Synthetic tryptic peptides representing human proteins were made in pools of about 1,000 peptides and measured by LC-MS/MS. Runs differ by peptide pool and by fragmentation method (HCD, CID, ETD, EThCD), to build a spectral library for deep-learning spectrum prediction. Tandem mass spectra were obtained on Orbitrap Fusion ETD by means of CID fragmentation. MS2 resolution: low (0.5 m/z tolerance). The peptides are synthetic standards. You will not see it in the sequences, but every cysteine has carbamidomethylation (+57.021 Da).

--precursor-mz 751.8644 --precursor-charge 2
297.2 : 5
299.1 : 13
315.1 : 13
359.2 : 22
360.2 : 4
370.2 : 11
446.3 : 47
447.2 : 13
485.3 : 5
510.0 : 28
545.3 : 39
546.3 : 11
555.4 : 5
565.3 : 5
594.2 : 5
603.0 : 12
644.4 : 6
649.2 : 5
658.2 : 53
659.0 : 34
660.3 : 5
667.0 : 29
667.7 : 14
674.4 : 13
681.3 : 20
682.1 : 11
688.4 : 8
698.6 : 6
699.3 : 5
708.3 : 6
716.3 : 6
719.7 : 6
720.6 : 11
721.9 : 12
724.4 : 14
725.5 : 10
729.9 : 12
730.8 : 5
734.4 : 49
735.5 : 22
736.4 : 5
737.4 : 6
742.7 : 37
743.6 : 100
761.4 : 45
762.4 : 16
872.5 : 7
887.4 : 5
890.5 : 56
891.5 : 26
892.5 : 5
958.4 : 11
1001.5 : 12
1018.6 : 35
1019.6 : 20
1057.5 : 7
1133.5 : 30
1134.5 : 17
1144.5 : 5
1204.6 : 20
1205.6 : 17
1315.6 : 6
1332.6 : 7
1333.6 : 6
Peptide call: [Acetyl]-QQADKESEVSPSR
Estimated probability: 90%
Not ruled out: none in contention
Modifications: acetylation on the N-terminus
Precursor mass error: +8.9 ppm
Explained intensity: 58%
Cleavages seen: 10 of 12
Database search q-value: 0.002
Measured neutral mass: 1501.714 Da
Stretches of unproven order: P11-R13
Fragment assignments:
ion	m/z
b2	299.1
y3	359.2
y3 isotope	360.2
b3	370.2
y4	446.3
y4 isotope	447.2
b4	485.3
y9^2	510.0
y5	545.3
y5 isotope	546.3
y11^2	603.0
y12^2	667.0
y6	674.4
b6-18	724.4
precursor-18^2	742.7
y7	761.4
y7 isotope	762.4
y8-18	872.5
y8	890.5
y8 isotope	891.5
b8	958.4
y9-17	1001.5
y9	1018.6
y9 isotope	1019.6
b9	1057.5
y10	1133.5
y10 isotope	1134.5
b10	1144.5
y11	1204.6
y11 isotope	1205.6
y12-17	1315.6
y12	1332.6
y12 isotope	1333.6